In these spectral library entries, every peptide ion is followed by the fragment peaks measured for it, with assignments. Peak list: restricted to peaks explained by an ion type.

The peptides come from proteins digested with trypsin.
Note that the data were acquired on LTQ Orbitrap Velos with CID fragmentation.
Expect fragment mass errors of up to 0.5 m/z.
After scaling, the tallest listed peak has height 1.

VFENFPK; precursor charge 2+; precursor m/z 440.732
219.09 [0.30] = a_2+, 244.17 [0.05] = y_2+, 247.14 [0.21] = b_2+, 391.28 [0.13] = y_3+, 505.31 [0.11] = y_4+
616.37 [0.05] = y_5-H2O+, 634.35 [1.00] = y_5+, 635.35 [0.08] = y_5+ M+1, 781.41 [0.28] = y_6+, 782.47 [0.03] = y_6+ M+1
Match confidence: near certain

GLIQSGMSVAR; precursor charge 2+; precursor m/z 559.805
246.13 [0.12] = y_2+, 284.17 [0.15] = b_3+, 345.29 [0.14] = y_3+, 409.26 [0.14] = y_8-H2O++, 412.20 [0.12] = b_4+
418.36 [0.12] = y_8++, 432.33 [0.33] = y_4+, 465.90 [0.31] = y_9-H2O++, 474.82 [0.62] = y_9++, 499.34 [0.23] = b_5+
563.42 [0.09] = y_5+, 620.41 [0.67] = y_6+, 669.47 [0.07] = b_7-H2O+, 687.45 [0.19] = b_7+, 689.50 [0.08] = y_7-H2O+
707.42 [1.00] = y_7+, 756.52 [0.07] = b_8-H2O+, 774.46 [0.14] = b_8+, 817.48 [0.14] = y_8-H2O+, 835.46 [0.75] = y_8+
855.49 [0.10] = b_9-H2O+, 873.56 [0.13] = b_9+, 948.60 [0.07] = y_9+
Match confidence: near certain